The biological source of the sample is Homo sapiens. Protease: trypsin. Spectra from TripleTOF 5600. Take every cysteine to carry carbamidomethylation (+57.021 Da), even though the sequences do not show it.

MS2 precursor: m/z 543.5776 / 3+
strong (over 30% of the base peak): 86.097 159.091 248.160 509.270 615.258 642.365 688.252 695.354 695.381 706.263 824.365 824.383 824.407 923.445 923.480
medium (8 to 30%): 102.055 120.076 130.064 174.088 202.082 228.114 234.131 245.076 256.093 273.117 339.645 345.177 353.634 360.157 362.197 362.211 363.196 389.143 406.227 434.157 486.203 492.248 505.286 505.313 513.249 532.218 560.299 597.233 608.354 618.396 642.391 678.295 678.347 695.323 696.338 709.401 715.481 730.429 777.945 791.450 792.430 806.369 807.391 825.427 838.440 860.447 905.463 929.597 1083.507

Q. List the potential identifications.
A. NSASWCVEWFNTK
Assignment confidence: very high
Could also be: none in contention

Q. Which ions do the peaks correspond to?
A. 102.06 -> imm E; 159.09 -> imm W; 174.09 -> a2; 202.08 -> b2; 248.16 -> y2; 256.09 -> b3-NH3; 273.12 -> b3; 345.18 -> y3-NH3; 360.16 -> b4; 362.20 -> y3; 492.25 -> y4-NH3; 509.27 -> y4; 688.25 -> b6-H2O; 695.35 -> y5; 706.26 -> b6; 806.37 -> y6-H2O; 824.38 -> y6; 905.46 -> y7-H2O; 923.45 -> y7; 1083.51 -> y8

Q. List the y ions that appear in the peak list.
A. y2, y3, y4, y5, y6, y7 and y8.

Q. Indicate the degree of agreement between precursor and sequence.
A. Computed m/z 543.5769, giving +1.3 ppm error.

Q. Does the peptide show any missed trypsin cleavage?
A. No missed sites.

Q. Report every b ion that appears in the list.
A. b2, b3, b4 and b6.